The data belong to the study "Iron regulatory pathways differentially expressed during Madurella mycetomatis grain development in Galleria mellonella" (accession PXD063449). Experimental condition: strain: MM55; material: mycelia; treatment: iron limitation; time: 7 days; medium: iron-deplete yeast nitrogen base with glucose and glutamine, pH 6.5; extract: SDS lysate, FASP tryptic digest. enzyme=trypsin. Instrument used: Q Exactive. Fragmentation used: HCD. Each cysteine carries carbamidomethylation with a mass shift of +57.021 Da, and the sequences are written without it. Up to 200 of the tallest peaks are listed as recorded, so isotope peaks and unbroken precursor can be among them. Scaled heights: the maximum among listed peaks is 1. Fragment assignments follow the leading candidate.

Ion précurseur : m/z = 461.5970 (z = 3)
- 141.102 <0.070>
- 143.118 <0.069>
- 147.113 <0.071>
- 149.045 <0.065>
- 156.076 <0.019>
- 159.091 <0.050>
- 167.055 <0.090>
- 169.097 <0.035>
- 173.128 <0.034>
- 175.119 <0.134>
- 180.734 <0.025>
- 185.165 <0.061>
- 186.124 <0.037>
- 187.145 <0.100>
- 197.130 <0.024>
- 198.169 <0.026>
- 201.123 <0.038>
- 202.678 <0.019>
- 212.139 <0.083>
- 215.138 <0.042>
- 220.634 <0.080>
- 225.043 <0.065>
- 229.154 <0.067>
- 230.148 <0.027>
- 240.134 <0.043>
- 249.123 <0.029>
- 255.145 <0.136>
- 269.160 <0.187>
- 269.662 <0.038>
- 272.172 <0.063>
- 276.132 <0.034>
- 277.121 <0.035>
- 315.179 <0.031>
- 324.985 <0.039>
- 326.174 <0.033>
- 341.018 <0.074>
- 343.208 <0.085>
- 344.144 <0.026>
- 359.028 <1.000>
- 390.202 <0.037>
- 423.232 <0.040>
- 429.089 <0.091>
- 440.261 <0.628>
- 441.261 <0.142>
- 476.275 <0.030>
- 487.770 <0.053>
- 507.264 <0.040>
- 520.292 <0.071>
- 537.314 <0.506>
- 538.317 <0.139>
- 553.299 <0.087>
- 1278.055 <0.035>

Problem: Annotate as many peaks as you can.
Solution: 169.097 [b2-NH3]; 175.119 [y1]; 186.124 [b2]; 187.145 [LT-CO internal]; 197.130 [LT-H2O internal]; 215.138 [LT internal]; 220.634 [y4++]; 255.145 [y2-NH3]; 269.160 [y5++]; 269.662 [y5++ isotope]; 272.172 [y2]; 315.179 [b3-H2O]; 343.208 [y3]; 390.202 [FEL internal]; 423.232 [y4-NH3]; 440.261 [y4]; 441.261 [y4 isotope]; 520.292 [y5-NH3]; 537.314 [y5]; 538.317 [y5 isotope]

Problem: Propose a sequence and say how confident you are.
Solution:
#1 GKFELTGIPPAPR	99%

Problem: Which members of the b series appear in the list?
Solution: b2.

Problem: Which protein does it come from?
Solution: Endoplasmic reticulum chaperone BIP (MMYC01_202884, A0A175WAG9), residues 492 to 504; number of other genes with the same peptide: 2.

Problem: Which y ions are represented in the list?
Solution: y1, y2, y3, y4 and y5.